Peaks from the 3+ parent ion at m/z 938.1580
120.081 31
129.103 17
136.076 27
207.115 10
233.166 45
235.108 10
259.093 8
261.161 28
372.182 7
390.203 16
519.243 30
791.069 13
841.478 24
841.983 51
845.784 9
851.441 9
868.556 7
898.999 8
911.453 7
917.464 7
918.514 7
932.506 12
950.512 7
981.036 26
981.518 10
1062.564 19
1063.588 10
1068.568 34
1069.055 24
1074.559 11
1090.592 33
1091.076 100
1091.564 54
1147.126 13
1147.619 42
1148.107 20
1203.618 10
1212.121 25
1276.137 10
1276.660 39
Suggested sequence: unassigned
Precursor neutral mass: 2811.452 Da

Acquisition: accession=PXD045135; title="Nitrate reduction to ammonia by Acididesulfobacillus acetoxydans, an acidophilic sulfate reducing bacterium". The sample under study is from Acididesulfobacillus acetoxydans. Conditions of this sample: strain: DSM 29876; material: cells; medium: anoxic basal medium with glycerol and yeast extract; time: mid-exponential phase; treatment: nitrate as electron acceptor (20 mM nitrate). Peptides were generated by digestion with trypsin. Mass spectrometer: Orbitrap Exploris 480. Fragmentation method: HCD.